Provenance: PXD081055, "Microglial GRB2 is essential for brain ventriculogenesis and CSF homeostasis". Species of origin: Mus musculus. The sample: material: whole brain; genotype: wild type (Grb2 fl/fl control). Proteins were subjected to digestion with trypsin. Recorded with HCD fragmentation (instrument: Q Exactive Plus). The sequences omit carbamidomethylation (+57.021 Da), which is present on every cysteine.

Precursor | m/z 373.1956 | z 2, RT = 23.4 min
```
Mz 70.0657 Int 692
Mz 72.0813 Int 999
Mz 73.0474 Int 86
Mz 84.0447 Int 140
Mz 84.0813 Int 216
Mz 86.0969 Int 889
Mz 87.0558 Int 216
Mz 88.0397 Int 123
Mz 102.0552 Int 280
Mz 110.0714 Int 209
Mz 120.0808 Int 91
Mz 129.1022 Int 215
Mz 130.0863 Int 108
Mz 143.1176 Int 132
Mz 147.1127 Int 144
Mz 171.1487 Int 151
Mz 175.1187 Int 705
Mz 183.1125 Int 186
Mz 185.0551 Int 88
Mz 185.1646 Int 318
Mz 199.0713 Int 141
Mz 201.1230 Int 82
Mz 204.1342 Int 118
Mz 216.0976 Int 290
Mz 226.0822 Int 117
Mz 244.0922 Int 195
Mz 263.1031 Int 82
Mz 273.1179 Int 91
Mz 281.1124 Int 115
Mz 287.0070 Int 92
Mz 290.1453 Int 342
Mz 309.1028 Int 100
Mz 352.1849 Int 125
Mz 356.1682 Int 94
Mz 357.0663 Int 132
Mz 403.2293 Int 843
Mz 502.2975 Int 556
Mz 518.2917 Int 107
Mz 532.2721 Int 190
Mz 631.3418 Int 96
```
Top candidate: SPASIDR
Probability: 40%
Runners-up: none
Precursor neutral mass: 744.377 Da
Explained peaks:
```
Mz 70.0657 Int 692 (imm(P))
Mz 72.0813 Int 999 (?)
Mz 73.0474 Int 86 (?)
Mz 84.0447 Int 140 (?)
Mz 84.0813 Int 216 (?)
Mz 86.0969 Int 889 (imm(L/I))
Mz 87.0558 Int 216 (?)
Mz 88.0397 Int 123 (imm(D))
Mz 102.0552 Int 280 (?)
Mz 110.0714 Int 209 (?)
Mz 120.0808 Int 91 (?)
Mz 129.1022 Int 215 (?)
Mz 130.0863 Int 108 (?)
Mz 143.1176 Int 132 (?)
Mz 147.1127 Int 144 (?)
Mz 171.1487 Int 151 (?)
Mz 175.1187 Int 705 (y(1))
Mz 183.1125 Int 186 (?)
Mz 185.0551 Int 88 (?)
Mz 185.1646 Int 318 (?)
Mz 199.0713 Int 141 (?)
Mz 201.1230 Int 82 (?)
Mz 204.1342 Int 118 (?)
Mz 216.0976 Int 290 (?)
Mz 226.0822 Int 117 (?)
Mz 244.0922 Int 195 (?)
Mz 263.1031 Int 82 (?)
Mz 273.1179 Int 91 (y(2)-NH3)
Mz 281.1124 Int 115 (?)
Mz 287.0070 Int 92 (?)
Mz 290.1453 Int 342 (y(2))
Mz 309.1028 Int 100 (?)
Mz 352.1849 Int 125 (?)
Mz 356.1682 Int 94 (?)
Mz 357.0663 Int 132 (?)
Mz 403.2293 Int 843 (y(3))
Mz 502.2975 Int 556 (?)
Mz 518.2917 Int 107 (?)
Mz 532.2721 Int 190 (?)
Mz 631.3418 Int 96 (?)
```